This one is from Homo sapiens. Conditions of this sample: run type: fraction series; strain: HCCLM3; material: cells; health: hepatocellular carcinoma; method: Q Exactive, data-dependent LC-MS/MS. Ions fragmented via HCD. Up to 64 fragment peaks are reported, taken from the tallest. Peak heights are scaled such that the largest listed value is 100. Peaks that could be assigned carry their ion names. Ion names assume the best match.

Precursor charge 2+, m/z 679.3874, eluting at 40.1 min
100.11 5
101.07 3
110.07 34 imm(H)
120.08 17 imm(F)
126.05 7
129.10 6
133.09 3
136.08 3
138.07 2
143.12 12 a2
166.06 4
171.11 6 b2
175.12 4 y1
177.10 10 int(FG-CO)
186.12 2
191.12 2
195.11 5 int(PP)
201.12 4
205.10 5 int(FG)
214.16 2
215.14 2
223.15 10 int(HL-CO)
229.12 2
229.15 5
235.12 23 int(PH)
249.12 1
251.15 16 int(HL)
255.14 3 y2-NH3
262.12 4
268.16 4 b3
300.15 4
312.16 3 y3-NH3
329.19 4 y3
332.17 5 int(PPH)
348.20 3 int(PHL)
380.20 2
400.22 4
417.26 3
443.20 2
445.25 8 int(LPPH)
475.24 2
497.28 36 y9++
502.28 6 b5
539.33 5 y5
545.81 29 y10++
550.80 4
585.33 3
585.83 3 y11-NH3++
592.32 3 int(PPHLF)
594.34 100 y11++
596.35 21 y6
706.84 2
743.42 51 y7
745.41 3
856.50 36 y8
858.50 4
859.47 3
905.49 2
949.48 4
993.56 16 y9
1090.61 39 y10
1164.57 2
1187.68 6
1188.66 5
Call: GLPPHLFGPLGPR [99%]
Mods: none
Precursor error: -4.7 ppm
Share of listed intensity explained: 83%
Backbone bonds with an ion: 9 of 12
Protein: E3 ubiquitin-protein ligase TRIP12 (TRIP12, Q14669)
Order not fixed by the main ion series: G1-L2, P9-L10, G11-P12